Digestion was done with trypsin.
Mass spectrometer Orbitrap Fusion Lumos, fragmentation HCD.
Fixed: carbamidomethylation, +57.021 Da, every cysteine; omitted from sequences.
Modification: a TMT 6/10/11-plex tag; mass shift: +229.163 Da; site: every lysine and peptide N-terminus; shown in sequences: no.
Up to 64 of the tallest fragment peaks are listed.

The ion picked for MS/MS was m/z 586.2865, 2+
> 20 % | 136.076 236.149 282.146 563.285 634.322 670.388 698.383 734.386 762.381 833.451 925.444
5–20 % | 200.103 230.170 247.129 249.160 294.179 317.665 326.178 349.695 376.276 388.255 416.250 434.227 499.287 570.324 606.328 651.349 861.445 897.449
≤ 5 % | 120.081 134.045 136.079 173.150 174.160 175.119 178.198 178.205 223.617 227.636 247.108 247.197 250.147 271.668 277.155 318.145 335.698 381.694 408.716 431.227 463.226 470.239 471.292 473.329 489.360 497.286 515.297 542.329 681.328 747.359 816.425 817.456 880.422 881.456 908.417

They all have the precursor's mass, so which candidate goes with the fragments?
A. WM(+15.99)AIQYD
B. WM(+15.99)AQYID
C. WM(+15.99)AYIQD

Option B, WM(+15.99)AQYID.

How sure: firm, 99%
Ions assigned:
mz,ion
134.045,y1+
247.129,y2+
416.250,b1+
563.285,b2+
634.322,b3+
762.381,b4+
925.444,b5+
499.287,b2-CH4SO+
570.324,b3-CH4SO+
698.383,b4-CH4SO+
861.445,b5-CH4SO+
908.417,b5-NH3+
388.255,a1+
606.328,a3+
734.386,a4+
897.449,a5+
200.103,int(AQ)
249.160,int(YI-CO)
277.155,int(YI)
136.076,imm(Y)
230.170,tag ion